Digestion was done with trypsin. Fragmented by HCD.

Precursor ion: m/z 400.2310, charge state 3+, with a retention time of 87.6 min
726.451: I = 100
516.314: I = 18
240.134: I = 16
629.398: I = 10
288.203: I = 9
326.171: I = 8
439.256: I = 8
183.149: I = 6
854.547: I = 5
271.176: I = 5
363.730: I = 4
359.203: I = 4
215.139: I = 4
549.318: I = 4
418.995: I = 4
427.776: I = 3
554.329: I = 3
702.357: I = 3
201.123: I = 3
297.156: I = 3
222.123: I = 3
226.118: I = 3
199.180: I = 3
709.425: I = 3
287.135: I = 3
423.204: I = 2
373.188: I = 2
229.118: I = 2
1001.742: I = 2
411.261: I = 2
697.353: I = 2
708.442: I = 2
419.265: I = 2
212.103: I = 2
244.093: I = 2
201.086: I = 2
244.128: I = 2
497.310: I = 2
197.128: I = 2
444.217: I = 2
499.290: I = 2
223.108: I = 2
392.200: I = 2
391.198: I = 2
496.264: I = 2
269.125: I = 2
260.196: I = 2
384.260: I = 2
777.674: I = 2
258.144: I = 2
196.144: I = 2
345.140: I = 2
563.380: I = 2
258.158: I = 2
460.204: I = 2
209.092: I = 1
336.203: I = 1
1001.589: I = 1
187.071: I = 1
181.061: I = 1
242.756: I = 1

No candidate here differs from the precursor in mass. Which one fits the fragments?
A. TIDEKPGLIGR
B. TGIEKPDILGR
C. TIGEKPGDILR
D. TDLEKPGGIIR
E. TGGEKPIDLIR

E fits best.

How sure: almost certain
Identified fragments:
- GE internal, 187.071
- ID-CO internal, 201.123
- ID internal, 229.118
- EK-H2O internal, 240.134
- GGE internal, 244.093
- EK internal, 258.144
- y2-NH3+, 271.176
- y2+, 288.203
- PID internal, 326.171
- b4+, 345.140
- y6++, 363.730
- y3-NH3+, 384.260
- y7-NH3++, 419.265
- y7++, 427.776
- PIDL internal, 439.256
- y4-NH3+, 499.290
- y4+, 516.314
- y10++, 549.318
- y5+, 629.398
- y6-H2O+, 708.442
- y6-NH3+, 709.425
- y6+, 726.451
- y7+, 854.547